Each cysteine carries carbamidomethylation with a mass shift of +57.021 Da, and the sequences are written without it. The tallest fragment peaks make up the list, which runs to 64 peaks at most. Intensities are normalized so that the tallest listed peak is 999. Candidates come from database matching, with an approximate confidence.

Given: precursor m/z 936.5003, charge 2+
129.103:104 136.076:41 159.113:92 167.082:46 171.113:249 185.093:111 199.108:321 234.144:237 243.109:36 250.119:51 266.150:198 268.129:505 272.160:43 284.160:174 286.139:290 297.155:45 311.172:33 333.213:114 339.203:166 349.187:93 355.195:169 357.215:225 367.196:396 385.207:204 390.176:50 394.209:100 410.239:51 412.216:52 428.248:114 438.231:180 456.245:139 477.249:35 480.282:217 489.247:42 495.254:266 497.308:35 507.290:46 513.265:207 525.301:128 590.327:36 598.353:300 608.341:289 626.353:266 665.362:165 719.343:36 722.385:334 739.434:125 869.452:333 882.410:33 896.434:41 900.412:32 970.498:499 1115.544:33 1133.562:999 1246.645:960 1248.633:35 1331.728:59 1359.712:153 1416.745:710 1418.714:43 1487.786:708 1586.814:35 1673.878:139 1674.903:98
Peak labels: 234.14 (y_2 +SK), 333.21 (y_3 +V), 480.28 (y_4 +F), 608.34 (y_5 +Q), 665.36 (y_6 +G), 722.39 (y_7 +G), 869.45 (y_8 +F), 970.50 (y_9 +T), 1133.56 (y_10 +Y), 1246.65 (y_11 +I), 1416.75 (y_13 +GI), 1487.79 (y_14 +A), 1673.88 (y_16 +SV), 199.11 (b_2 +TP), 286.14 (b_3 +S), 385.21 (b_4 +V), 456.25 (b_5 +A), 513.27 (b_6 +G), 626.35 (b_7 +I), 739.43 (b_8 +I), 129.10 (y_1-H2O), 590.33 (y_5-H2O), 1115.54 (y_10-H2O), 268.13 (b_3-H2O), 367.20 (b_4-H2O), 438.23 (b_5-H2O), 495.25 (b_6-H2O), 171.11 (a_2), 357.22 (a_4), 428.25 (a_5), 598.35 (a_7), 167.08 (PS-H2O internal), 185.09 (PS internal), 243.11 (GGQ internal), 266.15 (PSV-H2O internal), 284.16 (PSV internal), 355.20 (PSVA internal), 390.18 (FGGQ internal), 412.22 (PSVAG internal), 525.30 (PSVAGI internal), 136.08 (Y immonium)
Peptide call: TPSVAGIIYTFGGQFVSK (confident, 99%)
PTMs: none | Precursor mass error: +1.7 ppm | Explained intensity: 88% | Bonds covered: 15 of 17 | Protein: ATP citrate synthase (BJF96_g365, A0A2J8D2Y1) | Taxon: Verticillium dahliae | Order taken from the database: T1-P2, S17-K18

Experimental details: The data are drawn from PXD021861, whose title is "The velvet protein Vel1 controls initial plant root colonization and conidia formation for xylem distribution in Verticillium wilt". The biological source of the sample is Verticillium dahliae JR2. Recorded for this sample: strain: JR2; material: mycelium; medium: potato dextrose medium; time: 72 h growth; extract: GFP-Trap affinity pull-down. The protein sample was treated with trypsin for digestion. Source instrument: Q Exactive HF. Fragments with a clear isotope pattern were recalculated as singly charged ions.